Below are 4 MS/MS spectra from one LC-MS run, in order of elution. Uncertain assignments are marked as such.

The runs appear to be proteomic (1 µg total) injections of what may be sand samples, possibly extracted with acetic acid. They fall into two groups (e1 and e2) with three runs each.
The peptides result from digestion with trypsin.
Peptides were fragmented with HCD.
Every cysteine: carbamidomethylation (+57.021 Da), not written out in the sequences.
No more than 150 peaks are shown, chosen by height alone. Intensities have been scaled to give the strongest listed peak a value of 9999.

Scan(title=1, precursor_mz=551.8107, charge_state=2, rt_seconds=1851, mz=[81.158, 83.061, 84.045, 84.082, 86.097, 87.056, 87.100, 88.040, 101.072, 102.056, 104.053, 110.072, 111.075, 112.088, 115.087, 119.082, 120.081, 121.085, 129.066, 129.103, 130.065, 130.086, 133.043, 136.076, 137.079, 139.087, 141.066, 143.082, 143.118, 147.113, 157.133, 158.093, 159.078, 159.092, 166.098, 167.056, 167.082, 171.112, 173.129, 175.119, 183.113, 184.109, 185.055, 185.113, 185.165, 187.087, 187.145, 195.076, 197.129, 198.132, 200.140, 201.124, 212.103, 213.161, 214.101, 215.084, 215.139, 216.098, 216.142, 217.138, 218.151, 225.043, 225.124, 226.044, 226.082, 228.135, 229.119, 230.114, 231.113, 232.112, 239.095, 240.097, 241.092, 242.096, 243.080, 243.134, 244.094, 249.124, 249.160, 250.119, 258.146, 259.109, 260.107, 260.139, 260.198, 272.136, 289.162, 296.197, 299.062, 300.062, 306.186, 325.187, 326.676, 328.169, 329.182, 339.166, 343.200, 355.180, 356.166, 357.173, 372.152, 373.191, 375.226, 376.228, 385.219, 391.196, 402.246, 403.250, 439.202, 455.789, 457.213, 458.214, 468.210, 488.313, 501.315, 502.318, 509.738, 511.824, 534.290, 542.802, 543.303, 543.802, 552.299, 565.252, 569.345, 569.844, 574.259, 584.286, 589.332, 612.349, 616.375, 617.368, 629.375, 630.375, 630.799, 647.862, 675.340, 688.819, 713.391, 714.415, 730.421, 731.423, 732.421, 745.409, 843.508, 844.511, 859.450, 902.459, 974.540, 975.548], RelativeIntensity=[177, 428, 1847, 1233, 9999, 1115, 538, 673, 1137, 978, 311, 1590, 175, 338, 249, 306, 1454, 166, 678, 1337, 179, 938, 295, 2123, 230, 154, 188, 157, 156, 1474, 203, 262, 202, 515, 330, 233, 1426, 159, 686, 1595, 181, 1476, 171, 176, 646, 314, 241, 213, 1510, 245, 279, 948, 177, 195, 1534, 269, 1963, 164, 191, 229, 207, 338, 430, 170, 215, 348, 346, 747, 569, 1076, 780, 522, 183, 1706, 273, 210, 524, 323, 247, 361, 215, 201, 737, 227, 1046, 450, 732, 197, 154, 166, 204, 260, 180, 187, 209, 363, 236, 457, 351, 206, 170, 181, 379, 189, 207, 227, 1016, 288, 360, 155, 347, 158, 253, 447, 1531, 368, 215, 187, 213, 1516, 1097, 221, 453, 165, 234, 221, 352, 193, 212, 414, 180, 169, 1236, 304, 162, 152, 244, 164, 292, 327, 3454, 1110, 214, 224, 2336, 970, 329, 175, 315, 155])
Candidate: QMITQVINR [90%]
Stretches of unproven order: none
Labelled peaks: imm(Q-NH3) (84.045), imm(L/I) (86.097), imm(N) (87.056), imm(L/I) M+1 (87.100), a1 (101.072), imm(M) (104.053), imm(R-NH3) (112.088), y1-NH3 (158.093), y1 (175.119), int VI-CO (185.165), int IT-CO (187.145), int IT-H2O (197.129), int IT-H2O M+1 (198.132), int QV-CO (200.140), int TQ-H2O (212.103), int VI (213.161), int IT (215.139), int IT M+1 (216.142), int QV (228.135), int TQ (230.114), a2 (232.112), b2-H2O (242.096), b2-NH3 (243.080), b2 (260.107), y2-NH3 (272.136), y2 (289.162), int ITQ-H2O (325.187), int TQV (329.182), int ITQ (343.200), b3-H2O (355.180), b3-NH3 (356.166), b3 (373.191), y3-NH3 (385.219), y3 (402.246), y3 M+1 (403.250), b4-NH3 (457.213), b4-NH3 M+1 (458.214), y4 (501.315), y4 M+1 (502.318), precursor-H2O^2+ (542.802), precursor-H2O^2+ M+1 (543.303), precursor-H2O^2+ M+2 (543.802), b5-H2O (584.286), y5-NH3 (612.349), y5 (629.375), y5 M+1 (630.375), y6-NH3 (713.391), y6 (730.421), y6 M+1 (731.423), y6 M+2 (732.421), y7 (843.508), y7 M+1 (844.511), y8 (974.540), y8 M+1 (975.548)

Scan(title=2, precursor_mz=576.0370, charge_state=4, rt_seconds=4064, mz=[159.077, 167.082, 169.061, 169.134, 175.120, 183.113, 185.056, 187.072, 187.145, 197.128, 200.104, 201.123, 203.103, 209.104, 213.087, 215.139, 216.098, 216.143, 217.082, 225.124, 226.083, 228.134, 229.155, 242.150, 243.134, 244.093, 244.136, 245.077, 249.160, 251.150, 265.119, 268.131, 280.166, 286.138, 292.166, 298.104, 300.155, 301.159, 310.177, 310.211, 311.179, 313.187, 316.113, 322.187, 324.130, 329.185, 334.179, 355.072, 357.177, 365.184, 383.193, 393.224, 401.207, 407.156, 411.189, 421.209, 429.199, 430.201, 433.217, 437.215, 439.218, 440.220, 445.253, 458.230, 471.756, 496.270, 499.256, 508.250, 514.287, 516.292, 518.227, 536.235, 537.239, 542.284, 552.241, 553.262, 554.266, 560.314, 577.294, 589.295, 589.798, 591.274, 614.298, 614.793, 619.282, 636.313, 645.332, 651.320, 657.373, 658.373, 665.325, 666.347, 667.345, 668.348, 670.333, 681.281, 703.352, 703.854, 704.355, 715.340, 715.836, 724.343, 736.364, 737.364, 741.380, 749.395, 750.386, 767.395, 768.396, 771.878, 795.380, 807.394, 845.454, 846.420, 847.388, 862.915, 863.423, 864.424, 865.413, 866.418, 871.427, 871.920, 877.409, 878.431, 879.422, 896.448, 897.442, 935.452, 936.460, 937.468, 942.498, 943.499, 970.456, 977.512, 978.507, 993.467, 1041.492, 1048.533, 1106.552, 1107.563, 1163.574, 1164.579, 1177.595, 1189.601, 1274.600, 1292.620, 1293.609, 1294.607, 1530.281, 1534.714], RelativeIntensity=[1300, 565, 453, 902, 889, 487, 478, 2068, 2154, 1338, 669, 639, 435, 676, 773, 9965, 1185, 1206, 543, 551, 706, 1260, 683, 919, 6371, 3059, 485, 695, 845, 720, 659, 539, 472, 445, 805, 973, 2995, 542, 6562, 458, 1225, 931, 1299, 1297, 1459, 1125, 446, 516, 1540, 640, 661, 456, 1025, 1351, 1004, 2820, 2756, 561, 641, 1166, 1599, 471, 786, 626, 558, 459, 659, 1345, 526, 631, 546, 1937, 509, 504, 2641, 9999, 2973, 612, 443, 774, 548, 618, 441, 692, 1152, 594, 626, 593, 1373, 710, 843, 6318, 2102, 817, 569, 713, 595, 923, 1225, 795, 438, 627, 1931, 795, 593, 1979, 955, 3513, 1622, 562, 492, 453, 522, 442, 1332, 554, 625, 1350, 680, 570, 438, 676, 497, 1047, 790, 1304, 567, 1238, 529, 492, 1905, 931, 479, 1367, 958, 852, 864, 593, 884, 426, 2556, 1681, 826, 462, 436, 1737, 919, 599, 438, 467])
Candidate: LEGEIQAIHADLDETLNEYK [99%]
Stretches of unproven order: L1-E2, Q6-A7, H9-D11, L12-D13, Y19-K20
Labelled peaks: int EG-CO (159.077), int EG-H2O (169.061), int EG (187.072), int QA (200.104), int HA (209.104), a2 (215.139), int NE-CO (216.098), a2 M+1 (216.143), int DE-CO (217.082), b2-H2O (225.124), int NE-H2O (226.083), int LN (228.134), int IQ (242.150), b2 (243.134), int NE (244.093), b2 M+1 (244.136), int DE (245.077), int IH (251.150), y4-H2O^2+ (268.131), y2-H2O (292.166), int EGE-H2O (298.104), b3 (300.155), b3 M+1 (301.159), y2 (310.177), y2 M+1 (311.179), int IQA (313.187), int EGE (316.113), int AIH (322.187), int HAD (324.130), int TLN (329.185), int LNE (357.177), int AIHA (393.224), a4 (401.207), int NEY (407.156), b4-H2O (411.189), y3-H2O (421.209), b4 (429.199), b4 M+1 (430.201), int IHAD (437.215), y3 (439.218), y3 M+1 (440.220), a5 (514.287), y4-NH3 (536.235), y4-NH3 M+1 (537.239), b5 (542.284), y4 (553.262), y4 M+1 (554.266), b11^2+ (589.295), b11^2+ M+1 (589.798), y5 (666.347), y5 M+1 (667.345), y5 M+2 (668.348), b13^2+ (703.352), b13^2+ M+1 (703.854), b13^2+ M+2 (704.355), y12-H2O^2+ (715.340), y12-H2O^2+ M+1 (715.836), y12^2+ (724.343), b7 (741.380), y6 (767.395), y6 M+1 (768.396), y13-H2O^2+ (771.878), y14-H2O^2+ (807.394), y15-H2O^2+ (871.427), y15-NH3^2+ (871.920), y7-H2O (878.431), b11 (1177.595)

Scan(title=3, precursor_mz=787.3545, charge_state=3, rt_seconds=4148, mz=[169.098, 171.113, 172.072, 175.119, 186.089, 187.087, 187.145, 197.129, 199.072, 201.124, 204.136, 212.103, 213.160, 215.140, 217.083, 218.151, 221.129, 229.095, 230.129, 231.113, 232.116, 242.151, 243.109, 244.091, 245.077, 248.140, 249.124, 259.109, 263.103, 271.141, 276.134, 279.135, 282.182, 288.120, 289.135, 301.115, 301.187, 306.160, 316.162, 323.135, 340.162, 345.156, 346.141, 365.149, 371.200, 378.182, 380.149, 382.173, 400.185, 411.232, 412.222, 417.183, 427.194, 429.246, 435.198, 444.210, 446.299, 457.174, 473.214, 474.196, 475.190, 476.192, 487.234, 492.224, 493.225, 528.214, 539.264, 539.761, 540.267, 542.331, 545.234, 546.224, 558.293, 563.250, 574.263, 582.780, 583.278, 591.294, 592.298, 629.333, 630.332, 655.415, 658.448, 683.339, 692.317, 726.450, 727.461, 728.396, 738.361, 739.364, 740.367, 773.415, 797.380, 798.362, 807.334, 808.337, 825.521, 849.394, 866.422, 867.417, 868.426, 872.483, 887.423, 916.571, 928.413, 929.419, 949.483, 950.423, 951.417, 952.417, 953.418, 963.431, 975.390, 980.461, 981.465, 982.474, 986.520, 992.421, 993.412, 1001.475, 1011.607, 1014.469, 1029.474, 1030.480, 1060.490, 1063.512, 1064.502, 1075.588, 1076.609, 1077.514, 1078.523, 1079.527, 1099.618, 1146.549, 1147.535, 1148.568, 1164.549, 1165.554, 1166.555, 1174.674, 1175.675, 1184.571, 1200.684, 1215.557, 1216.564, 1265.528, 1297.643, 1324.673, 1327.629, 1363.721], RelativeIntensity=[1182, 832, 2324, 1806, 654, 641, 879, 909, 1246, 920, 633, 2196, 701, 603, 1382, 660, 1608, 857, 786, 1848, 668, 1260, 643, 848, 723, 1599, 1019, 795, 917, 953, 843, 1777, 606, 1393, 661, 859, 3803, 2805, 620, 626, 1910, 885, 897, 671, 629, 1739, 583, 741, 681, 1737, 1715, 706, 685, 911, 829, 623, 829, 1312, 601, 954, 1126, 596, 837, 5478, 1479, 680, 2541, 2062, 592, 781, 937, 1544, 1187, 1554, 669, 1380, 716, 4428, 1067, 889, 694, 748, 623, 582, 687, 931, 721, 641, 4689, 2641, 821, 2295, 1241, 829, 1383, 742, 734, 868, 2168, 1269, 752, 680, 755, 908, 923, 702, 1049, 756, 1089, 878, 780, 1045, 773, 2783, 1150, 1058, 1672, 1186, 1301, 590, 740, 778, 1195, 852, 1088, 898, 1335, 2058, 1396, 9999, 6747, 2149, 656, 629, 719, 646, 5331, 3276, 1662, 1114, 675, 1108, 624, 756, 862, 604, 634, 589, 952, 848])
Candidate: QFSEAFDQGWSPNQFVGEMR [99%]
Stretches of unproven order: Q1-F2, S3-A5, F6-W10
Labelled peaks: y1 (175.119), int QG (186.089), int SE-H2O (199.072), int PN (212.103), int SE (217.083), int NQ (243.109), int DQ (244.091), a2 (248.140), b2-NH3 (259.109), int FD (263.103), b2 (276.134), int SEA (288.120), y2-NH3 (289.135), int DQG (301.115), y2 (306.160), int PNQ (340.162), b3-H2O (345.156), b3-NH3 (346.141), int VGEM (417.183), int SPNQ (427.194), y3 (435.198), b4-H2O (474.196), b4-NH3 (475.190), b4-NH3 M+1 (476.192), int PNQF (487.234), y4 (492.224), y4 M+1 (493.225), y9^2+ (539.264), y9^2+ M+1 (539.761), y9^2+ M+2 (540.267), b5-H2O (545.234), b5-NH3 (546.224), b5 (563.250), y5-NH3 (574.263), y10^2+ (582.780), y10^2+ M+1 (583.278), y5 (591.294), y5 M+1 (592.298), y6 (738.361), y6 M+1 (739.364), y6 M+2 (740.367), b7-H2O (807.334), b7-H2O M+1 (808.337), y7-NH3 (849.394), y7 (866.422), y8-NH3 (963.431), y8 (980.461), y8 M+1 (981.465), y8 M+2 (982.474), b9-H2O (992.421), y9-NH3 (1060.490), y9 (1077.514), y9 M+1 (1078.523), y9 M+2 (1079.527), y10-H2O (1146.549), y10-NH3 (1147.535), y10 (1164.549), y10 M+1 (1165.554), y10 M+2 (1166.555), b11-H2O (1265.528)

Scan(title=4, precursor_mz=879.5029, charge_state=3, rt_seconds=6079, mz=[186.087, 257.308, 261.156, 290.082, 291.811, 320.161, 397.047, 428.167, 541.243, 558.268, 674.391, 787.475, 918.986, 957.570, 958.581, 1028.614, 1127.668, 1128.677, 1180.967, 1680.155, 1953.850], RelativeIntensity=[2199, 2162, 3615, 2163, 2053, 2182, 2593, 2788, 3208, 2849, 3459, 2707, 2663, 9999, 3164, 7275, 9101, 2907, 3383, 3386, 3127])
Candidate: AMAGNIIPAIASTNAIVAGIIVTEAVR [60%]
Labelled peaks: int NA (186.087), b5-NH3 (428.167), b6-NH3 (541.243), b6 (558.268), y6 (674.391), y7 (787.475), y9 (957.570), y9 M+1 (958.581), y10 (1028.614), y11 (1127.668), y11 M+1 (1128.677)